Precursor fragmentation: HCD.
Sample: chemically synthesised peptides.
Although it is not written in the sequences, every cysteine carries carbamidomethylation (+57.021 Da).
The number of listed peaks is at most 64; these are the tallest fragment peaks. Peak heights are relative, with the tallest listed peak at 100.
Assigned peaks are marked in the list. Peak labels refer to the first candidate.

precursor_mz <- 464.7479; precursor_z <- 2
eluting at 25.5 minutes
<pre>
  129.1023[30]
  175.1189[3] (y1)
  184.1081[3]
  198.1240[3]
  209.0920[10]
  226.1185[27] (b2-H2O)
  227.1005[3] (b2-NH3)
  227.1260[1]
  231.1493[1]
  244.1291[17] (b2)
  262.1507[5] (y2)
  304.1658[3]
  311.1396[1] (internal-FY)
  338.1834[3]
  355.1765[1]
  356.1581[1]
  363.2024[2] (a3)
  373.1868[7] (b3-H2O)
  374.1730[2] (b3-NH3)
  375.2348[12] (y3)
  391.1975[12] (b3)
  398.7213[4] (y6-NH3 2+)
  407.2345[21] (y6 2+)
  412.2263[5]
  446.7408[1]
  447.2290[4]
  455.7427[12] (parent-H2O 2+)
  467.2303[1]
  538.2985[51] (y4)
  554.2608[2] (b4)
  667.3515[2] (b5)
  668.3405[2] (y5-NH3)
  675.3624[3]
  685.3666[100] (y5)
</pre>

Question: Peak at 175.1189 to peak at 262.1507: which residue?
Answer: Spacing 87.0318 -> serine (S), residue mass 87.0320.

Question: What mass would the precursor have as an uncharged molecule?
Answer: First m/z − 1.00728, then × 2: 927.481 Da.

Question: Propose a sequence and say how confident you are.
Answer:
  DKFYLSR (high, 99%)

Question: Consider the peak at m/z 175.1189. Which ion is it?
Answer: Peak m/z 175.1189 -> y1: the last residue (R), charge 1+.

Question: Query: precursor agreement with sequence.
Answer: The deviation from the calculated m/z of 464.7480 is -0.2 ppm.